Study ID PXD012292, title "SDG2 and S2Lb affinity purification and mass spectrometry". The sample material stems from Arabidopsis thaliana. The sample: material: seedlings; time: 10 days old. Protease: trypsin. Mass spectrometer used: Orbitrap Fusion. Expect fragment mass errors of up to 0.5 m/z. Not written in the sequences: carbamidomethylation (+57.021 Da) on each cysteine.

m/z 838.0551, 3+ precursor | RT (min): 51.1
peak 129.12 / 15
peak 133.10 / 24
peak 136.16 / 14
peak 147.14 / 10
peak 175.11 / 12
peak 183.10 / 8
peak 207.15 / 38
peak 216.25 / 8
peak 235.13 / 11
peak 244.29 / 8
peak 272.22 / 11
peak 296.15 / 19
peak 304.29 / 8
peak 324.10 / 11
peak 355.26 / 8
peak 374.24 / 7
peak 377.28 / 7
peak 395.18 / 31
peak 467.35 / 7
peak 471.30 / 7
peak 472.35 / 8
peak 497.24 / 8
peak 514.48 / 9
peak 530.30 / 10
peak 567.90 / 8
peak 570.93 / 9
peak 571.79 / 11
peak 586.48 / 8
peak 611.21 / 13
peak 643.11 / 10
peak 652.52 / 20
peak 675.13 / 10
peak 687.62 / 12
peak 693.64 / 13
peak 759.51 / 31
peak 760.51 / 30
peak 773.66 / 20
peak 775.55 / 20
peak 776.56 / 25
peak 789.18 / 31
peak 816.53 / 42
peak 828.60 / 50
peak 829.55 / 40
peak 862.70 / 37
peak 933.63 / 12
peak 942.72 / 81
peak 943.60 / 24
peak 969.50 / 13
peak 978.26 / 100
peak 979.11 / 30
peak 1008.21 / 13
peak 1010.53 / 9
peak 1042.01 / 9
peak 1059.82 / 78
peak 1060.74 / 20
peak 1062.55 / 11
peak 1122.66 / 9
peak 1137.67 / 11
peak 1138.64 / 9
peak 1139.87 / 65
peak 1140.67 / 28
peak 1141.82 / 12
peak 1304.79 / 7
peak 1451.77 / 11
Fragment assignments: [(147.14, "y1 +K"), (374.24, "y3 +KV"), (816.53, "y7"), (570.93, "y10++ +PVK"), (862.70, "y15++"), (942.72, "y16++ +C"), (978.26, "y17++ +A"), (1059.82, "y18++ +Y"), (1139.87, "y19++ +C"), (235.13, "b2 +SF"), (395.18, "b3 +C"), (129.12, "y1-H2O"), (471.30, "y4-H2O"), (472.35, "y4-NH3"), (933.63, "y16-H2O++"), (377.28, "b3-H2O"), (611.21, "b5-H2O"), (207.15, "a2"), (530.30, "a4"), (652.52, "y11++ or y17+++"), (789.18, "y14++ or b6"), (136.16, "immonium Y")]
Likeliest peptide: SFCYACFTGDYPVKPTEDKVK
Estimated probability: 0.99
Modifications: only the fixed ones | Formula: C113H166N26O35S2 | Calculated monoisotopic mass: 2511.1450 Da | Precursor error: -0.6 ppm | Bond coverage: 9 of 20 | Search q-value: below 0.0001 | Neutral mass: 2511.143 Da